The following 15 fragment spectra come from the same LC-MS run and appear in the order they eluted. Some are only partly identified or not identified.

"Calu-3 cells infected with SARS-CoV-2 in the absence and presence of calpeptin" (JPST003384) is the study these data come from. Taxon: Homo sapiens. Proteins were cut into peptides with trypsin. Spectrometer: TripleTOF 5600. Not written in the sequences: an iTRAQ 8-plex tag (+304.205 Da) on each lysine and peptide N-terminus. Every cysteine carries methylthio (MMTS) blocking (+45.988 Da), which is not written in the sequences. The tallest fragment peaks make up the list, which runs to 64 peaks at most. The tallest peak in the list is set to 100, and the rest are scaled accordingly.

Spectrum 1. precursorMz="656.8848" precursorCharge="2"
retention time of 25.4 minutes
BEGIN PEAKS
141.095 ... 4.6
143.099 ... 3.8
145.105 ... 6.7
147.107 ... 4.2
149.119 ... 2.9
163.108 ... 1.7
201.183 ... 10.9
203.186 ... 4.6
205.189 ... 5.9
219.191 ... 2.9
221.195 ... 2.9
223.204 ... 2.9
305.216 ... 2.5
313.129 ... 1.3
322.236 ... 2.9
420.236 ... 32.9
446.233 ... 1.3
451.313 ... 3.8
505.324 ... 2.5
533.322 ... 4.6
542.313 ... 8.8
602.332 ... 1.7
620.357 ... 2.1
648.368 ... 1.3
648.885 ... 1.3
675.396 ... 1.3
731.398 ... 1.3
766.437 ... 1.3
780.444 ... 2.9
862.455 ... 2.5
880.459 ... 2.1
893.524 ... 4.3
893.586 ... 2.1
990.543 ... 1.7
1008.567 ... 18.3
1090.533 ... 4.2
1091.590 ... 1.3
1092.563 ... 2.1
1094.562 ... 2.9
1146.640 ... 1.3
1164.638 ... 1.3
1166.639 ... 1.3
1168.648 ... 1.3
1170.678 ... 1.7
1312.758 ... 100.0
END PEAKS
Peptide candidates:
- DLTGNGK (0.40)
Peaks accounted for:
ion	m/z
b1	420.24
y1	451.31
a2	505.32
b2	533.32
p-NH3++	648.37
y5	780.44
b6	862.46
y6	893.52
p	1312.76

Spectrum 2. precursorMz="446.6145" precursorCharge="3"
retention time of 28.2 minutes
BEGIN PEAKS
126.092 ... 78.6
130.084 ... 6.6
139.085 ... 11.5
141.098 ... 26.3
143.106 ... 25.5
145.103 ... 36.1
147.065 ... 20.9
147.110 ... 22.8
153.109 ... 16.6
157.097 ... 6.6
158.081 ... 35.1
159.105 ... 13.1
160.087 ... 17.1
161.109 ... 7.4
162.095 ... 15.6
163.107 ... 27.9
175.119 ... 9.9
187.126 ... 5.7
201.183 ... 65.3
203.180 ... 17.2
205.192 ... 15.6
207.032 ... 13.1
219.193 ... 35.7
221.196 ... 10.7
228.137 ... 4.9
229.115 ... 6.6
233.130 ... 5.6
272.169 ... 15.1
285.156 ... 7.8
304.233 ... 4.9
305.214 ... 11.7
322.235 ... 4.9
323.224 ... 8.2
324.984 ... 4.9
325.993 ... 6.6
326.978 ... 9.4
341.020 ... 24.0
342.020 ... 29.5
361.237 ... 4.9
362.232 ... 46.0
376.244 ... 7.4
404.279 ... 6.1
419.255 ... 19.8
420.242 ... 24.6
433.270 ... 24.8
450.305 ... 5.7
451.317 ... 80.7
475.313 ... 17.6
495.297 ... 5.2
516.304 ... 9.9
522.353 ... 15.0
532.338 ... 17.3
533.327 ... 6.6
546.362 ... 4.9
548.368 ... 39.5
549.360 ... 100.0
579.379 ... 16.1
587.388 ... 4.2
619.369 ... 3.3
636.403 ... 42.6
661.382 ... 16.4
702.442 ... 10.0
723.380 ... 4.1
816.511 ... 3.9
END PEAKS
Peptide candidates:
- GILNGQK (0.60)
- LGNINAK (0.05)
The fragments do not clearly separate these candidates.
Peaks accounted for under the best match:
ion	m/z
tag ion	305.21
b1	362.23
y1	451.32
b2	475.31
y2	579.38
y3-NH3	619.37
y3	636.40
b4	702.44

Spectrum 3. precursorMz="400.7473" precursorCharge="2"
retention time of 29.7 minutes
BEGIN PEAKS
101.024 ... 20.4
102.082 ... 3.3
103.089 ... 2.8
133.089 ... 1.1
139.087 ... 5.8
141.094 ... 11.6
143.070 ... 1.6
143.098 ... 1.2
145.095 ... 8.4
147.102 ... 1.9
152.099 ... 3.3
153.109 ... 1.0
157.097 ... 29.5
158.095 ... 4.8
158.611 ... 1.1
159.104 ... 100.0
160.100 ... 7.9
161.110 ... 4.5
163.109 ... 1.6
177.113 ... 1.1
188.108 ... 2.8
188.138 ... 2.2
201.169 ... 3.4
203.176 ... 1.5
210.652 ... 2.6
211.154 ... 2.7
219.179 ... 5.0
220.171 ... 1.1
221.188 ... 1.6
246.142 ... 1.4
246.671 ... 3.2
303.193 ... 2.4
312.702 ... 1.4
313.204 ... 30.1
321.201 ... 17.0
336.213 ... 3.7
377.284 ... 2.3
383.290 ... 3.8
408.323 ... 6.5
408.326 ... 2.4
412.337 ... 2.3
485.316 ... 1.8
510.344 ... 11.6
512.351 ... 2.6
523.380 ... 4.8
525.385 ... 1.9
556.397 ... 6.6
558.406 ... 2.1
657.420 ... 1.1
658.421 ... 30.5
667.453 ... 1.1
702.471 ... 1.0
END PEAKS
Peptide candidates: no confident match

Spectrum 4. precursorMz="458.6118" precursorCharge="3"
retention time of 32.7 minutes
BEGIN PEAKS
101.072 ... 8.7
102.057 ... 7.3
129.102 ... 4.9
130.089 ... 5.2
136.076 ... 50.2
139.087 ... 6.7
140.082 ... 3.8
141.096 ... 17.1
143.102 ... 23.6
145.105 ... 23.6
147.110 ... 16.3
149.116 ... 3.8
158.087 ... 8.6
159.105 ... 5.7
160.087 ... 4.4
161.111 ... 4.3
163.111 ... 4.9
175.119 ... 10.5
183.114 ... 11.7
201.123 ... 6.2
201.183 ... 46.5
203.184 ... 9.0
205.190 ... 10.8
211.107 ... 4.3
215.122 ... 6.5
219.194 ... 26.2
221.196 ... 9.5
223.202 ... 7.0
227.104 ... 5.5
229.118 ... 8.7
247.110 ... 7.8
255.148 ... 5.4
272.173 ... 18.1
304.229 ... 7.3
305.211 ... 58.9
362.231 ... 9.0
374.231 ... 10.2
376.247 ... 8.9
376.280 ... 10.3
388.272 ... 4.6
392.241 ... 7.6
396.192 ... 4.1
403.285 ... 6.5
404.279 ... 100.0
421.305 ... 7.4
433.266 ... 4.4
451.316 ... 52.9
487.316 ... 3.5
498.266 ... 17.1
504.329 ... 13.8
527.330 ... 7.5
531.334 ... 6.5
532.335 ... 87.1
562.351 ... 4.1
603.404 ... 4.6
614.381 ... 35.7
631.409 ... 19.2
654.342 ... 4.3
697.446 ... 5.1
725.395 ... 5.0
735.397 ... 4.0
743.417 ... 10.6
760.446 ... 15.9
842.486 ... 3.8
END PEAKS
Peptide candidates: no confident match

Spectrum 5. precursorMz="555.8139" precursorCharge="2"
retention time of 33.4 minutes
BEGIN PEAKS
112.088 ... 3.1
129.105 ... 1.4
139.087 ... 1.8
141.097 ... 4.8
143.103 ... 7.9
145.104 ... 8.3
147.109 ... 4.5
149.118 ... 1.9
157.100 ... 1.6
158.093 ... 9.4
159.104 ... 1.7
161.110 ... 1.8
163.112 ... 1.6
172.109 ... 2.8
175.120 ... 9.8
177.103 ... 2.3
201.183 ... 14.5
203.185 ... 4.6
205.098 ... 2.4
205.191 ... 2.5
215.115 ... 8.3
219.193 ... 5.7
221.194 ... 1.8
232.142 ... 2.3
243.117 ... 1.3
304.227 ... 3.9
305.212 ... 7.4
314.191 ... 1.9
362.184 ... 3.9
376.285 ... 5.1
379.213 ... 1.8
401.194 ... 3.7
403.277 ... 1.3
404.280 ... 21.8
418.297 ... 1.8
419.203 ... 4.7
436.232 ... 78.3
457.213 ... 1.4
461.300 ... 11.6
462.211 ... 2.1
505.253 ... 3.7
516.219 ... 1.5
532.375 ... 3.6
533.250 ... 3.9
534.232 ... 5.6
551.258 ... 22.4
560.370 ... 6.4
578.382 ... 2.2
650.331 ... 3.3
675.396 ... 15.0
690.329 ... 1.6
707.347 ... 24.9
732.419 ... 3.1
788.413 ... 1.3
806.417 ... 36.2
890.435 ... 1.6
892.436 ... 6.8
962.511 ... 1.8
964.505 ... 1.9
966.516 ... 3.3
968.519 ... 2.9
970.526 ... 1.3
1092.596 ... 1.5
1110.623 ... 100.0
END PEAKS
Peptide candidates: none found

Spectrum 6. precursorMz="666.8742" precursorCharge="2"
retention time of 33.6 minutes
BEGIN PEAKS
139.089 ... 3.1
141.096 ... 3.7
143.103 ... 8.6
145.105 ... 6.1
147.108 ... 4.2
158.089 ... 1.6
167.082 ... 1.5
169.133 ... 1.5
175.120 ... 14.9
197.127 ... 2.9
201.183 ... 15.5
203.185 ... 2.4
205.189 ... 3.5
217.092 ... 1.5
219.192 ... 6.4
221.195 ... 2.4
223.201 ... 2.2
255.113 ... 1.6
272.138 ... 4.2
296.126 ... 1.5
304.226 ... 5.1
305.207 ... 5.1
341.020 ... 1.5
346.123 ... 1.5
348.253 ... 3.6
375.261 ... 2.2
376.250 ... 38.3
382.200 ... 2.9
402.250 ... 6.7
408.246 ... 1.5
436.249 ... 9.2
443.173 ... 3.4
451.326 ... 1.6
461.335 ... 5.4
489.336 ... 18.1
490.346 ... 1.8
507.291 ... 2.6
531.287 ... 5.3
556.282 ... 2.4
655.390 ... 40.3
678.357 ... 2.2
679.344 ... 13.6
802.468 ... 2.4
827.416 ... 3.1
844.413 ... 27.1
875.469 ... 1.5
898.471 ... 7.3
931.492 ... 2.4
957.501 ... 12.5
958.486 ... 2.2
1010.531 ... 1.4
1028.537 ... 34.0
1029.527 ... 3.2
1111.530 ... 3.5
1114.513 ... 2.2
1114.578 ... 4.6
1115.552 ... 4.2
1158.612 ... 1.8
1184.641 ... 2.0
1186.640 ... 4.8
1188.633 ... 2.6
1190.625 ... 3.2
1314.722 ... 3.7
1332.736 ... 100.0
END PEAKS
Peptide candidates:
- ALPSEELNR (0.99)
Error: -1.0 ppm | Cleavages seen: 5 of 8 | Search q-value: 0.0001 | From protein: Eukaryotic translation initiation factor 4 gamma 1 (EIF4G1, Q04637)
Peaks accounted for:
ion	m/z
y1-NH3	158.09
y1	175.12
y2-NH3	272.14
int SEE	346.12
a1	348.25
b1	376.25
y3	402.25
a2	461.34
b2	489.34
y4	531.29
b5	802.47
y7	844.41
b6	931.49
y8	957.50
b8	1158.61
p	1332.74

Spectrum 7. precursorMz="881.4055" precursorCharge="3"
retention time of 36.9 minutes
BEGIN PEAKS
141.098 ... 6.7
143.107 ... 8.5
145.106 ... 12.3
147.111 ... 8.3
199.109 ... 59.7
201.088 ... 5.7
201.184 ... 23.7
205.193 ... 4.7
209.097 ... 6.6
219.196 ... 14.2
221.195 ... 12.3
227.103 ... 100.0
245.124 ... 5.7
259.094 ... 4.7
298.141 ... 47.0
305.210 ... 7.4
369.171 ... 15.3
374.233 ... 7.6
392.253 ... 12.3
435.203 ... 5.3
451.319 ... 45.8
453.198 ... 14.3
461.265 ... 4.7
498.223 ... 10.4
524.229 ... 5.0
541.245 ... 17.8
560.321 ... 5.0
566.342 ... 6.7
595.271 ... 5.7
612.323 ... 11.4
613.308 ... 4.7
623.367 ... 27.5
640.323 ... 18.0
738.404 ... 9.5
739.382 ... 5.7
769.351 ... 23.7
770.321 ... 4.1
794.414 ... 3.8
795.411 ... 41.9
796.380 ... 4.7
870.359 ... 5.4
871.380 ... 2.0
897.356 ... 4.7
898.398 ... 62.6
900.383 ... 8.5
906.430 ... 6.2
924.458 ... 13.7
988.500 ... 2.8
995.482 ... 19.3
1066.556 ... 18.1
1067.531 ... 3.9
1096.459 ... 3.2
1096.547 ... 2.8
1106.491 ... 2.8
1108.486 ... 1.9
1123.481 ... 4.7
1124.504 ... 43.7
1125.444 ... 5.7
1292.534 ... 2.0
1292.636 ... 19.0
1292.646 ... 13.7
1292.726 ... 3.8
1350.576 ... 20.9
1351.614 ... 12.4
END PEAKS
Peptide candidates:
- SCVEEPEPEPEAAEGDGDK (0.99)
Error: -1.4 ppm | Cleavages seen: 12 of 18 | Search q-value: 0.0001 | From protein: Hepatoma-derived growth factor (HDGF, P51858)
Peaks accounted for:
ion	m/z
int EP-CO	199.11
int EA	201.09
int EP	227.10
int EE	259.09
int PEA	298.14
tag ion	305.21
y1	451.32
int EPEP	453.20
int PEAAE	498.22
b2	541.25
y2	566.34
int PEPEAA	595.27
a3	612.32
y3	623.37
y4	738.40
b4	769.35
y5	795.41
b5	898.40
y6-H2O	906.43
y6	924.46
y7	995.48
b7-H2O	1106.49
b7	1124.50
y10	1292.64
b9	1350.58

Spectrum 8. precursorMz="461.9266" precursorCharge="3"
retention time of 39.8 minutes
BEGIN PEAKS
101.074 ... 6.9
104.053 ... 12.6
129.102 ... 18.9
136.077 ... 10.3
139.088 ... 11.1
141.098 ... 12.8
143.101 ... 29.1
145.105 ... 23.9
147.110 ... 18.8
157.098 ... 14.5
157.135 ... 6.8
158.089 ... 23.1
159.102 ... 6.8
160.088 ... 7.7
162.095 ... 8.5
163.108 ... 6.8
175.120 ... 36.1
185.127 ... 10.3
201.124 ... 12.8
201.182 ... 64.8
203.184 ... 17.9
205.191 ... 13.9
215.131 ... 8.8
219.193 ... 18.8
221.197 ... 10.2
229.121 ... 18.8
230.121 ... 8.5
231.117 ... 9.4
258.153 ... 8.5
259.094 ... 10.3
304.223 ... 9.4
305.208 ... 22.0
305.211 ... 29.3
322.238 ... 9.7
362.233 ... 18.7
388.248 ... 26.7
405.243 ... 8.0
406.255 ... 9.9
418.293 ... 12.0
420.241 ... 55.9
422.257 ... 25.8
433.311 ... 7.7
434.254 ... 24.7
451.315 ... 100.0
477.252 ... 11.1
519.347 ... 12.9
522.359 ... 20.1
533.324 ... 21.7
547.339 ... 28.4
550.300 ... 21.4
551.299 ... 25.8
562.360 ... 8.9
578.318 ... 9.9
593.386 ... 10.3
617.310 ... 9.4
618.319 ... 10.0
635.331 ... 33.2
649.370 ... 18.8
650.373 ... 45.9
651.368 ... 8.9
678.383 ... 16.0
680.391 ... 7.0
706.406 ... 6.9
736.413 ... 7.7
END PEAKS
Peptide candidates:
- DGTGVVEFVR as its M+1 isotope (0.90)
Cleavages seen: 5 of 9
Peaks accounted for:
ion	m/z
y1	175.12
tag ion	305.21
b1	420.24
y4	550.30
y4 M+1	551.30
b4	635.33
y5	649.37
y5 M+1	650.37

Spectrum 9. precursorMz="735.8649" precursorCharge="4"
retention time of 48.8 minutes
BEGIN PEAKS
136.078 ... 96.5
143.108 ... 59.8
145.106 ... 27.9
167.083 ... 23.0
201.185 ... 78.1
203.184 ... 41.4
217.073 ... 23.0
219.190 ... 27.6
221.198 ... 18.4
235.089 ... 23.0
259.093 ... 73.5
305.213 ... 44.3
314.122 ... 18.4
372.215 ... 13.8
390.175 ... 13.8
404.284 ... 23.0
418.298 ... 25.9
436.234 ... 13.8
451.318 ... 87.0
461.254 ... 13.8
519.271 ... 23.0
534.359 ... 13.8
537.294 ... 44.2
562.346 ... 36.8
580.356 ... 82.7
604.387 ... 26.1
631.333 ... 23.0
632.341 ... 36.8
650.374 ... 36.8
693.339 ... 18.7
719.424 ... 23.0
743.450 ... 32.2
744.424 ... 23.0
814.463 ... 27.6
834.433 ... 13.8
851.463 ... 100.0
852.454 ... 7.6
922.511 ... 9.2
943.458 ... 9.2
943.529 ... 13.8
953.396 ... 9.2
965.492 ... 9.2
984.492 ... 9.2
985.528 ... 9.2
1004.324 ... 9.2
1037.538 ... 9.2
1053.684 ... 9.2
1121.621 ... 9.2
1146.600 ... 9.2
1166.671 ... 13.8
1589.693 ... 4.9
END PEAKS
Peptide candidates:
- MTLSNPSELDELM[Oxidation]SEEAYEK (0.90)
Error: +2.2 ppm | Cleavages seen: 7 of 19 | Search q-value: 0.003 | From protein: Glycine cleavage system H protein, mitochondrial (GCSH, P23434)
Peaks accounted for:
ion	m/z
Imm-Y	136.08
tag ion	305.21
y3++	372.22
y1	451.32
b2	537.29
y2-H2O	562.35
y2	580.36
b3	650.37
y4	814.46
b5-NH3	834.43
b5	851.46

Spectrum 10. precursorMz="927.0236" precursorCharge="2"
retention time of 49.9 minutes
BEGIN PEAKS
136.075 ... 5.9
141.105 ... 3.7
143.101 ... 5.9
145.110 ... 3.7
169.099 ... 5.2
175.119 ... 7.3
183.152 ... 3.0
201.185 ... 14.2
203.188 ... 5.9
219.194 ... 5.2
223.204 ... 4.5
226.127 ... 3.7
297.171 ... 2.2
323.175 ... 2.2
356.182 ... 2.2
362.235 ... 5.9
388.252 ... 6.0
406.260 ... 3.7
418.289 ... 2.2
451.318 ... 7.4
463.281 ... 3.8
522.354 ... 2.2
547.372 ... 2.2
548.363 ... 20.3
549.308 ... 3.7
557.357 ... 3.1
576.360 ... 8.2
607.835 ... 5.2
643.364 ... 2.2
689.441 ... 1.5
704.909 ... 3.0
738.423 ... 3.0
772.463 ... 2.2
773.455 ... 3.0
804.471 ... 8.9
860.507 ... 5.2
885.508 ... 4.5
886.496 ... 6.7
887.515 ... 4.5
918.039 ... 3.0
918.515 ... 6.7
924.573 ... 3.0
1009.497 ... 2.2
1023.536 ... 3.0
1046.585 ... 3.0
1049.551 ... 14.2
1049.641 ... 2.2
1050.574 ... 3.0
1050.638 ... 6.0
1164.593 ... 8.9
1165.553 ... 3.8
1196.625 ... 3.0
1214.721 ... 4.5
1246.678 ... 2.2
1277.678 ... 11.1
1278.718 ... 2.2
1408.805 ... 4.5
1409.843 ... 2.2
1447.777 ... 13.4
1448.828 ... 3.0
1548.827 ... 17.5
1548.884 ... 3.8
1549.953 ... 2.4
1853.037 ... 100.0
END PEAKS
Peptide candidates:
- TGLIDYNQLALTAR (0.99)
Error: -1.9 ppm | Cleavages seen: 8 of 13 | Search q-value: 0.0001 | From protein: Serine hydroxymethyltransferase, mitochondrial (SHMT2, P34897)
Peaks accounted for:
ion	m/z
Imm-Y	136.08
y1	175.12
b1	406.26
b2	463.28
a3	548.36
b3	576.36
b4	689.44
y7	772.46
b5	804.47
y8	886.50
p-NH3++	918.52
y9	1049.55
y10	1164.59
y11	1277.68
y13	1447.78
p	1853.04

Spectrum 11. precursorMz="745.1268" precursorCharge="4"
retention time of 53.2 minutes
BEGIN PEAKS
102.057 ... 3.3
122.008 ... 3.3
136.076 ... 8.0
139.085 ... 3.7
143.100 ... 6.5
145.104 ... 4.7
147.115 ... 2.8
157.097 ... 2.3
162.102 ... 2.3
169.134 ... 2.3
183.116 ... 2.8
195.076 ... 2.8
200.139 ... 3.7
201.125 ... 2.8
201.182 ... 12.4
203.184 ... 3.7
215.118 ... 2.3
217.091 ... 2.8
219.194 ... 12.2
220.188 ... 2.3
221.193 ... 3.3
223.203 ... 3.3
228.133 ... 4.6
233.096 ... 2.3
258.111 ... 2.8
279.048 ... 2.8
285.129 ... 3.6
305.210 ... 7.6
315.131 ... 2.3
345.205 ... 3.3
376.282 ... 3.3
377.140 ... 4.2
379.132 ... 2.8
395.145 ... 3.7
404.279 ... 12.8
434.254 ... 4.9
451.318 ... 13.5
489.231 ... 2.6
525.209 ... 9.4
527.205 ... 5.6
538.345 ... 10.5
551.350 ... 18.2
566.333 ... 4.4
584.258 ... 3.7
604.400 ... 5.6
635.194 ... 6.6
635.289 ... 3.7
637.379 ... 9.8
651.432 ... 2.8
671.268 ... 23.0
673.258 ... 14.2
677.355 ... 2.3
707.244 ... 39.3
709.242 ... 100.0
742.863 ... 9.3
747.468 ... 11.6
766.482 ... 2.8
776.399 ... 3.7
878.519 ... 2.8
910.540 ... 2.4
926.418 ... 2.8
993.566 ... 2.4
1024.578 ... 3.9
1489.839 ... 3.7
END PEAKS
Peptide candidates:
- VFPVYNPATGEQVCEVQEADK (0.90)
Error: -1.4 ppm | Cleavages seen: 8 of 20 | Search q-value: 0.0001 | From protein: Retinal dehydrogenase 2 (ALDH1A2, O94788)
Peaks accounted for:
ion	m/z
Imm-Y	136.08
tag ion	305.21
a1	376.28
b1	404.28
y1	451.32
b2	551.35
y3	637.38
b4	747.47
b5	910.54
y6	993.57
b6	1024.58

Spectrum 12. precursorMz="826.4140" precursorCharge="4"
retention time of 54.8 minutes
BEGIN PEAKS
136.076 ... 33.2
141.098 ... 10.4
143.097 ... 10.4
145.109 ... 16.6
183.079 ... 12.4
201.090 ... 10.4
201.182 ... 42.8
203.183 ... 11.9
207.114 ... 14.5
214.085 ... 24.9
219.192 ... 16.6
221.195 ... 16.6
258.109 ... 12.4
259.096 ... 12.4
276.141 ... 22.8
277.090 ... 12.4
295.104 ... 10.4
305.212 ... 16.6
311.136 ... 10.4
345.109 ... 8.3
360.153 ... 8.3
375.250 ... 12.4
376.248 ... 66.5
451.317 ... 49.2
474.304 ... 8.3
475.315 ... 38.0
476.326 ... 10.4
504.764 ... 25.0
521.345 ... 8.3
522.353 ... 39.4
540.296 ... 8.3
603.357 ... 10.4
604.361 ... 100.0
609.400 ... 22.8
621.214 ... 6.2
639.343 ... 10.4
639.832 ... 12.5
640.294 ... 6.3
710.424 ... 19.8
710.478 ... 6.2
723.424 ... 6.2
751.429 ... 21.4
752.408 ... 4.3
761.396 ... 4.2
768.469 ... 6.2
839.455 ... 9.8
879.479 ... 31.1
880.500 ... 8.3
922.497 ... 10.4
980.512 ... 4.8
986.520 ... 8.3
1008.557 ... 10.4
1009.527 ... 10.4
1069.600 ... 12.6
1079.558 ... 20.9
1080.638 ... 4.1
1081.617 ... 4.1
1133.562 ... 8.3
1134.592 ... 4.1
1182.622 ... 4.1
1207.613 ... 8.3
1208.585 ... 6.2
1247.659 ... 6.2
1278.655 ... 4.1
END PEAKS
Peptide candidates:
- AVEFQEAQAYADDNSLLFM[Oxidation]ETSAK (0.99)
Error: -0.2 ppm | Cleavages seen: 13 of 23 | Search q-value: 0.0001 | From protein: Ras-related protein Rab-5C (RAB5C, P51148)
Peaks accounted for:
ion	m/z
Imm-Y	136.08
int QE	258.11
tag ion	305.21
b1	376.25
y1	451.32
b2	475.32
y2	522.35
b3	604.36
y4	710.42
b4	751.43
b5	879.48
y6	986.52
b7	1079.56
y7	1133.56
b8	1207.61
b9	1278.66

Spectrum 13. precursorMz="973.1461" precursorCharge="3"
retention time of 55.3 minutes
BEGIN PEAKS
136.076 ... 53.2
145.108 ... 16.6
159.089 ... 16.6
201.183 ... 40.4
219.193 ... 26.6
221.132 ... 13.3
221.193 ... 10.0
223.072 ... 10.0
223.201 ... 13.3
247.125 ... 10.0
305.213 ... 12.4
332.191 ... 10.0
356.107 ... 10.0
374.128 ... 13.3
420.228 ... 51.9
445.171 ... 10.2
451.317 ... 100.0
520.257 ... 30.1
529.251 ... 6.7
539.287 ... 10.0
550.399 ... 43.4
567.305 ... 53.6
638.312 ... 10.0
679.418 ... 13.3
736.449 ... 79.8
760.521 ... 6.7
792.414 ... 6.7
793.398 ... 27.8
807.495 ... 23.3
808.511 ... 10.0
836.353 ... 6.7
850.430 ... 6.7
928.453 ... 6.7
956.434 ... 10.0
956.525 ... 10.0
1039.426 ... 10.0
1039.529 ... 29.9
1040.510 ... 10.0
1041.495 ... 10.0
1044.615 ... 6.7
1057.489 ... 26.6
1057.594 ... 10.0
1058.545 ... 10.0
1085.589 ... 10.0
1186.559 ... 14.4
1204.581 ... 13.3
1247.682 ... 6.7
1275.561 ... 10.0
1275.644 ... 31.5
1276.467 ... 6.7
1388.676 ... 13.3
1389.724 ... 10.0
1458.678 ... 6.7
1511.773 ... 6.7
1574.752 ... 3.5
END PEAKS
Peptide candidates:
- DFPEYTFAIADEEDYAGEVK (0.99)
Error: -0.1 ppm | Cleavages seen: 11 of 19 | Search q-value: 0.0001 | From protein: Protein disulfide-isomerase A4 (PDIA4, P13667)
Peaks accounted for:
ion	m/z
Imm-Y	136.08
tag ion	305.21
y1	451.32
b2	567.31
y3	679.42
y4	736.45
b4	793.40
y5	807.50
y7	1085.59
b7-H2O	1186.56
b7	1204.58
b8	1275.64
y10	1458.68
b11	1574.75

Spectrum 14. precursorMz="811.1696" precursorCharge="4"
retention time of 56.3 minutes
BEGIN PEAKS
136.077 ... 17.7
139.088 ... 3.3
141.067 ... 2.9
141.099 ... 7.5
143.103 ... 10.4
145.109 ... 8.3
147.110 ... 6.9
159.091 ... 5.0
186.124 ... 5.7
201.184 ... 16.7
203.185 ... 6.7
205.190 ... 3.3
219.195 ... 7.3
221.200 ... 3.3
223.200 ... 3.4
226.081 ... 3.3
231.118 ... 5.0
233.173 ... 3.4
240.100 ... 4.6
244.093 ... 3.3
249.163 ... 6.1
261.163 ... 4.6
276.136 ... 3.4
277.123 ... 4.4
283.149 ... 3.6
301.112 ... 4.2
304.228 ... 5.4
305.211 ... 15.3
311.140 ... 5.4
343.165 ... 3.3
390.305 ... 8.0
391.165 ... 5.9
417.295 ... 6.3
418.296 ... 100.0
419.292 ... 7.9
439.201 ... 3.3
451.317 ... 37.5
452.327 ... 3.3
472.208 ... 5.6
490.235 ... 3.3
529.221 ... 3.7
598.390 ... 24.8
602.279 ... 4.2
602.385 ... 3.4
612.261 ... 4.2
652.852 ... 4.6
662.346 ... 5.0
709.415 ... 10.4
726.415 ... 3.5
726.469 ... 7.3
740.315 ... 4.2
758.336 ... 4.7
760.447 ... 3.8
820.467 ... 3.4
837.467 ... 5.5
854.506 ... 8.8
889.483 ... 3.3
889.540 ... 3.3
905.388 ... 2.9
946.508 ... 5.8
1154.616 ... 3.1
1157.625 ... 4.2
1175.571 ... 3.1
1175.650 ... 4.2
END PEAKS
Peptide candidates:
- LPSTGEGTQFYLFENVDNAQQFK (0.90)
Error: -1.8 ppm | Cleavages seen: 9 of 22 | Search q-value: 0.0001 | From protein: Heme oxygenase 2 (HMOX2, P30519)
Peaks accounted for:
ion	m/z
Imm-Y	136.08
int EN-H2O	226.08
int EN	244.09
int QF	276.14
int DNA	301.11
tag ion	305.21
int FY	311.14
a1	390.31
b1	418.30
int QFY	439.20
y1	451.32
int PSTGEG	529.22
y2	598.39
b3	602.39
y3-NH3	709.42
b5	760.45
y4-NH3	837.47
y4	854.51
b6	889.48
b7	946.51
y7	1154.62
b9-H2O	1157.63

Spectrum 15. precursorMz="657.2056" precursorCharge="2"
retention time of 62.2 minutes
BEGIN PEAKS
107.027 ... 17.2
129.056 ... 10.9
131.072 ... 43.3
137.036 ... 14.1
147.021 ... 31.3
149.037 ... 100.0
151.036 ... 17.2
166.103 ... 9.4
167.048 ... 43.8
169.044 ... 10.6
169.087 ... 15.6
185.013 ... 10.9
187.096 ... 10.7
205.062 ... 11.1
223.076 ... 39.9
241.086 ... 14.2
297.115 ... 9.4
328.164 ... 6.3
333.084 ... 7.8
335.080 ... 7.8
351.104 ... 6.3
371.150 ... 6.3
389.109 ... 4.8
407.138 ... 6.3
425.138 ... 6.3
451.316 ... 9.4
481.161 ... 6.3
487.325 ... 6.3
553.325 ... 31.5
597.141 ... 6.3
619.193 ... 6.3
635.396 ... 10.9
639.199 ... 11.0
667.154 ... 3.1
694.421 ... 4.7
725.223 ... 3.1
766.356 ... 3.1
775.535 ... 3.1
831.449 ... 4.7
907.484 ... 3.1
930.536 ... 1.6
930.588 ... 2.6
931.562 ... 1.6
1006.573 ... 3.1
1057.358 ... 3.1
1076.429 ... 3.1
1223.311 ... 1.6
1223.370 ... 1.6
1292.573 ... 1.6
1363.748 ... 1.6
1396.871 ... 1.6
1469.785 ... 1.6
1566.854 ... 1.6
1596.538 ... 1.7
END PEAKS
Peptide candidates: none found